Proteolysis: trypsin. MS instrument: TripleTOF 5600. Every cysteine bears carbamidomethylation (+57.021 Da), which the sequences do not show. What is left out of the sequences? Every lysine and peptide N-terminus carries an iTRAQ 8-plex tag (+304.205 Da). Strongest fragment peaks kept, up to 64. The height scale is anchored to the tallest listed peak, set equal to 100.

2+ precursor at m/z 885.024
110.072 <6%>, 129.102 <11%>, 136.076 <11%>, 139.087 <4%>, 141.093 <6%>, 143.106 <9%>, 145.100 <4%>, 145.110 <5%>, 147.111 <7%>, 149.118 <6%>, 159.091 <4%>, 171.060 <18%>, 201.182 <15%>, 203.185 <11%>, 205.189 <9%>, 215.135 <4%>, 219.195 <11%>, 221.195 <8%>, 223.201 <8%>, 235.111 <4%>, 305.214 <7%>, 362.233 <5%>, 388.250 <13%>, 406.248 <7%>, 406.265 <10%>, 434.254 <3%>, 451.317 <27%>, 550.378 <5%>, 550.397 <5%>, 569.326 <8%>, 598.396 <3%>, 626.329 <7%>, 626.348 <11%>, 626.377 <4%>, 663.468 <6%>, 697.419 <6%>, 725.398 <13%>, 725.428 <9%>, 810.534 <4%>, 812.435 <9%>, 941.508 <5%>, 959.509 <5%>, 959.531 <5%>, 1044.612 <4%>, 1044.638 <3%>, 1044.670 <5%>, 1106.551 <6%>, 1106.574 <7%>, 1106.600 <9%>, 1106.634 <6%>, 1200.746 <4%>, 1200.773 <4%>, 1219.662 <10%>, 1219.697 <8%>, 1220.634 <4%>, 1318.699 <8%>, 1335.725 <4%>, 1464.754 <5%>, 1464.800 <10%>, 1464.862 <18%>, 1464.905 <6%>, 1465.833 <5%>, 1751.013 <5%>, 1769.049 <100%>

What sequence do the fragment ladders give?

The precursor at m/z 885.024 with charge 2+ has a neutral mass of 1768.033 Da.

The y series goes from the C-terminus, and its starting value is water plus a proton (19.018):
y1 451.317: +432.299 = K(+304.21)
y2 550.378: +99.061 = V
y3 663.468: +113.090 = L/I
y4 810.534: +147.066 = F
y6 1044.638: +234.104 = perhaps A + Y, or F + S, or H + P (order unknown)
y? 1200.746: +156.108 = perhaps R, or G + V (order unknown)
From the last y ion up to MH+: 568.29 = residues left unassigned

b ladder, starting at 1.007 for a proton, read from the N-terminus:
b1 406.265: +405.258 = T with the terminal +304.21
b2 569.326: +163.061 = Y
b3 626.348: +57.022 = G
b4 725.428: +99.080 = V
b6 959.509: +234.081 = perhaps A + Y, or F + S, or M(+15.99) + S (order unknown)
b7 1106.574: +147.065 = F
b8 1219.662: +113.088 = L/I
From the end of the b ladder to the whole peptide (MH+, less water): 531.37 = perhaps K(+304.21) + V (order unknown)

From these steps alone: TYGV[234.081 Da]FLVK. L stands for leucine or isoleucine, which have the same mass.

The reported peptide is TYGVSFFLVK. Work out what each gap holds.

234.081 Da is SF, whose residues add up to 234.100.
The whole peptide comes to 1768.038 Da, against 1768.033 measured.

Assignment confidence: 0.99
Fragment assignments: 136.076 (imm(Y)), 305.214 (tag ion), 406.265 (b1), 451.317 (y1), 550.378 (y2), 569.326 (b2), 626.348 (b3), 663.468 (y3), 697.419 (a4), 725.428 (b4), 810.534 (y4), 812.435 (b5), 941.508 (b6-H2O), 959.509 (b6), 1044.638 (y6), 1106.574 (b7), 1200.746 (y8), 1219.662 (b8), 1769.049 (parent)